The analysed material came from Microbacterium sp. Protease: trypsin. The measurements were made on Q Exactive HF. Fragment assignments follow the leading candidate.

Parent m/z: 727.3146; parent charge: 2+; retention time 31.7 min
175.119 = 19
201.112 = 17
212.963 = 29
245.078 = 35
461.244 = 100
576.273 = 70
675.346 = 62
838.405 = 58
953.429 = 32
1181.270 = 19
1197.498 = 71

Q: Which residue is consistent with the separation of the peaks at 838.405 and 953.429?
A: Subtraction gives 115.024, which matches the residue mass of aspartate (D) (115.027).

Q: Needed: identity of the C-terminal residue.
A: The residue is arginine (R).

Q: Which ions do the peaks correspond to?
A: y1 175.119, y5 461.244, y6 576.273, y7 675.346, y8 838.405, y9 953.429, y11 1197.498, internal-DE 245.078

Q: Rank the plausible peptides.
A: QQDEDYVDGSAAR
Posterior probability: 99%

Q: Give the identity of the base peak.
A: Ion y5 is the peak at m/z 461.244: the last 5 residues (GSAAR), charge 1+.

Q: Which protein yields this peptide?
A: Ketol-acid reductoisomerase (ilvC, A0ACD4B1R5, Microbacterium maritypicum), residues 330 to 342.

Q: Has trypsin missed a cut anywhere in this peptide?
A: No, none.